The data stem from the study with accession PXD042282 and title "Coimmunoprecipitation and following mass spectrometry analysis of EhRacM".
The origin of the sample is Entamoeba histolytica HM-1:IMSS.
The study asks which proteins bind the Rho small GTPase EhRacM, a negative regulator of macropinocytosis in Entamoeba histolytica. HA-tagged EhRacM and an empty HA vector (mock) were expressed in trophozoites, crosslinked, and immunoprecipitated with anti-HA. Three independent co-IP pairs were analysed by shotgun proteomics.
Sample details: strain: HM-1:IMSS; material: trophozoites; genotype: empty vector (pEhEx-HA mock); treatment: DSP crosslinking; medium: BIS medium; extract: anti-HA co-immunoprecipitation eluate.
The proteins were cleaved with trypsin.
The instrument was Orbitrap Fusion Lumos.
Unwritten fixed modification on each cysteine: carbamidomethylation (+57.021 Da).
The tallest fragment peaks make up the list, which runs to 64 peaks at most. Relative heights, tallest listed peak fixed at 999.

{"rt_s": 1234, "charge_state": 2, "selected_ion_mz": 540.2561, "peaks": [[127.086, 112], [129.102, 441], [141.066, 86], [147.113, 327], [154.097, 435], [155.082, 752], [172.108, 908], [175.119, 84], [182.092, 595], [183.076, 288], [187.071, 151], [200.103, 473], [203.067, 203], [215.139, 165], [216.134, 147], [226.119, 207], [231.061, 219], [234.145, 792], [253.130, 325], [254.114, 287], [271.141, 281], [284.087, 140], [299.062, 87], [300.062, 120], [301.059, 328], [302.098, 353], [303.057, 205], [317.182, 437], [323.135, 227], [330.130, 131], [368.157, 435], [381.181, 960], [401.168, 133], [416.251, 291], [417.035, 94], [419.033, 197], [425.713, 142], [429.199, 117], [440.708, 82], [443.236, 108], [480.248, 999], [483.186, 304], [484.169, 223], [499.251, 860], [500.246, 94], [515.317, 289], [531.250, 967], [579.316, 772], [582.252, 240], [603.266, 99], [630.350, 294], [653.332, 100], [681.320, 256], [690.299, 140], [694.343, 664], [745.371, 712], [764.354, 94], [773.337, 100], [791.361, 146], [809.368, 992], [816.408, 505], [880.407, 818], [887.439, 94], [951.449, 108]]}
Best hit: QAAN[Deamidated]DVVM[Oxidation]SK (0.99)
Theoretical neutral mass: 1078.4965 Da | Precursor error: +1.1 ppm | Share of listed intensity explained: 77% | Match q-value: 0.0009 | Order taken from the database: none
Identified fragments: 129.10 = y1-H2O, 147.11 = y1, 172.11 = a2, 182.09 = b2-H2O, 183.08 = b2-NH3, 187.07 = int AN[Deamidated], 200.10 = b2, 203.07 = int N[Deamidated]D-CO, 216.13 = y2-H2O, 231.06 = int N[Deamidated]D, 234.15 = y2, 253.13 = b3-H2O, 254.11 = b3-NH3, 271.14 = b3, 302.10 = int AN[Deamidated]D, 317.18 = y3-CH4SO, 330.13 = int N[Deamidated]DV, 368.16 = b4-H2O, 381.18 = y3, 401.17 = int AN[Deamidated]DV, 416.25 = y4-CH4SO, 429.20 = int N[Deamidated]DVV, 440.71 = y8^2, 480.25 = y4, 483.19 = b5-H2O, 484.17 = b5-NH3, 515.32 = y5-CH4SO, 531.25 = prec-H2O^2, 579.32 = y5, 582.25 = b6-H2O, 630.35 = y6-CH4SO, 681.32 = b7-H2O, 694.34 = y6, 745.37 = y7-CH4SO, 791.36 = y7-H2O, 809.37 = y7, 816.41 = y8-CH4SO, 880.41 = y8, 951.45 = y9